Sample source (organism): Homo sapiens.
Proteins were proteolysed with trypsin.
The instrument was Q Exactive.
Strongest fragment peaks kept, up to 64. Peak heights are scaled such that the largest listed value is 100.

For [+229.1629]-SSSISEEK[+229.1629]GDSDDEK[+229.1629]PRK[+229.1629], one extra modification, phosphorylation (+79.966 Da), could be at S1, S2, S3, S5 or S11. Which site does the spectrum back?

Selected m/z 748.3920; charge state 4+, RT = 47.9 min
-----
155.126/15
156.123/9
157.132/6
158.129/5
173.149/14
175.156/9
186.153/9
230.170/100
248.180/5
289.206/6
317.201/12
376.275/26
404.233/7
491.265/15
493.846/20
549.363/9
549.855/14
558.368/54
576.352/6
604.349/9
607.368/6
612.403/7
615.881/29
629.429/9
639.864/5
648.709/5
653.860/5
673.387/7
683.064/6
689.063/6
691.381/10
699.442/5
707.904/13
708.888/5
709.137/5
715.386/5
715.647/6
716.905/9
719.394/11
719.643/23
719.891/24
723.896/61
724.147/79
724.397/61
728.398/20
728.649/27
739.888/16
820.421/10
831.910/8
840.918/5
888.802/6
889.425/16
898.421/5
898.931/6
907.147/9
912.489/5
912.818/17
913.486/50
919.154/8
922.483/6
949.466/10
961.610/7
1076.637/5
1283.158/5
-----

S11 carries the modification: [+229.1629]-SSSISEEK[+229.1629]GDS[+79.9663]DDEK[+229.1629]PRK[+229.1629]. What is seen for b10(2+) at 739.888, b6 at 820.421 and b7 at 949.466 fits S11 and does not fit S5. S11 accounts for b3 at 491.265, b10(2+) at 739.888 and b6 at 820.421, which S3 cannot do. The observation of b3 at 491.265, b10(2+) at 739.888 and b6 at 820.421 is consistent with S11 and inconsistent with S2.

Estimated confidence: 0.99
Annotation: 230.170 [tag ion]; 724.147 [precursor-98(4+) iso1]; 724.397 [precursor-98(4+) iso2]; 723.896 [precursor-98(4+)]; 558.368 [y5(2+)]; 615.881 [y6(2+)]; 376.275 [y1]; 493.846 [y4(2+)]; 739.888 [b10(2+)]; 889.425 [b13-98(2+)]; 491.265 [b3]; 549.855 [y5-17(2+)]; 707.904 [y8-98(2+)]; 317.201 [b1]; 820.421 [b6]; 949.466 [b7]; 691.381 [b5]; 604.349 [b4]; 629.429 [y3]; 549.363 [y5-18(2+)]; 831.910 [b12-98(2+)]; 404.233 [b2]; 612.403 [y3-17]; 607.368 [y6-17(2+)]; 289.206 [a1]; 576.352 [a4]; 653.860 [b8(2+)]